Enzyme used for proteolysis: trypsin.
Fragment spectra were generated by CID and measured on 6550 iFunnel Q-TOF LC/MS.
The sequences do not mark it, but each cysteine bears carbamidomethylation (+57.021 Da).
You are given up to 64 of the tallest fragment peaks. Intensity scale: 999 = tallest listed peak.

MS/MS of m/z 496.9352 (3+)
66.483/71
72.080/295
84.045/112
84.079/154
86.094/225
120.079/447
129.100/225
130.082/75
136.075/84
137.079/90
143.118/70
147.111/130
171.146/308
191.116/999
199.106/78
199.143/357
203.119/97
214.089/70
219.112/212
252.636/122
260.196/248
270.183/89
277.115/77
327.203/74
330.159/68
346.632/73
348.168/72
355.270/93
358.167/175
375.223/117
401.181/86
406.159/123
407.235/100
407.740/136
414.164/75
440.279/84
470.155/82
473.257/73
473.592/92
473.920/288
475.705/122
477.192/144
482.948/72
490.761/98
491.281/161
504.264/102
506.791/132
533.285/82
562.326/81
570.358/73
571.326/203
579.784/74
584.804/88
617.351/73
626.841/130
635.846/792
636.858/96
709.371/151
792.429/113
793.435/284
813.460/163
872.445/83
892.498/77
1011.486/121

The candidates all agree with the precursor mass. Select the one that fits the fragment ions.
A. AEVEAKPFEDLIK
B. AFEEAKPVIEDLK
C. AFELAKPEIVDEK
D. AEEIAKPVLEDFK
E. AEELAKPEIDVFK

(B)

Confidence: secure
Assigned peaks: {"191.116": "a2", "635.846": "y11 2+", "120.079": "imm(F)", "72.080": "imm(V)", "260.196": "y2", "86.094": "imm(L/I)", "219.112": "b2", "571.326": "y10 2+", "813.460": "y7", "84.079": "imm(K-NH3)", "709.371": "y12 2+", "477.192": "b4", "147.111": "y1", "626.841": "y11-H2O 2+", "406.159": "FEE internal", "252.636": "y4 2+", "375.223": "y3", "84.045": "imm(E-H2O)", "504.264": "y4", "407.235": "y7 2+", "473.592": "y12 3+ isotope", "872.445": "b8", "562.326": "y10-H2O 2+", "277.115": "FE internal", "473.257": "y12 3+", "617.351": "y5", "330.159": "b6-NH3 2+"}